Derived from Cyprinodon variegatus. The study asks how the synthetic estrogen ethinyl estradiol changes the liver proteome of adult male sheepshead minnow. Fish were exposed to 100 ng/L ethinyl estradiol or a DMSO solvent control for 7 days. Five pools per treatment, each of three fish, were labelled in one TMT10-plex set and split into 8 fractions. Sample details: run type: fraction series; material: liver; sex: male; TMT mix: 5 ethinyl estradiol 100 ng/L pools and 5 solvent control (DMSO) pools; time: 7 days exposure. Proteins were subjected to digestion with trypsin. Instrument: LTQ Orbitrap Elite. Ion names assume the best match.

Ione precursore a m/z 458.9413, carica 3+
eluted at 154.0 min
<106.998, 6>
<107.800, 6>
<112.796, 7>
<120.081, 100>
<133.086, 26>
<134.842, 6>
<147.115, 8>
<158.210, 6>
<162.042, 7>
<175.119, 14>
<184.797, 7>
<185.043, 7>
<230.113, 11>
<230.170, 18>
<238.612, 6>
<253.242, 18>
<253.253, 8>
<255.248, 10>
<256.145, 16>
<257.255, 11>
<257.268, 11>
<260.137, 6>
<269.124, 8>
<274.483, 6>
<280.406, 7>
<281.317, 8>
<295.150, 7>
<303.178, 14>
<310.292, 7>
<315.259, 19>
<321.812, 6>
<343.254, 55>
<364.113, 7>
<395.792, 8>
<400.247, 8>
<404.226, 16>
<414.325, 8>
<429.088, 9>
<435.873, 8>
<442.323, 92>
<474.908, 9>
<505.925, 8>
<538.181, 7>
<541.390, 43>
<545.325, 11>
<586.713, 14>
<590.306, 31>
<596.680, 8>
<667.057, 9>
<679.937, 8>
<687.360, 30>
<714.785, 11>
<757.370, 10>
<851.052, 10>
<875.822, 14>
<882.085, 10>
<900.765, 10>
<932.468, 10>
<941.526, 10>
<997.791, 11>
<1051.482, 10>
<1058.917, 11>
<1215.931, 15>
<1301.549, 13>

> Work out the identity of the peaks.
175.12 y1, 303.18 y2, 404.23 y3, 590.31 y4, 687.36 y5, 343.25 b1, 442.32 b2, 541.39 b3, 315.26 a1, 414.33 a2, 230.11 int. TQ, 120.08 immonium F, 230.17 cleaved tag

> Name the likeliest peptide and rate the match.
1. (tmt)-LVVFPWTQR (prob. 99%)

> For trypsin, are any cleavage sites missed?
Zero.

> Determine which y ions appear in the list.
y1, y2, y3, y4 and y5.

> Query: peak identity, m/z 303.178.
m/z 303.178 is assigned as y2, that is, the last 2 residues (QR), charge 1+.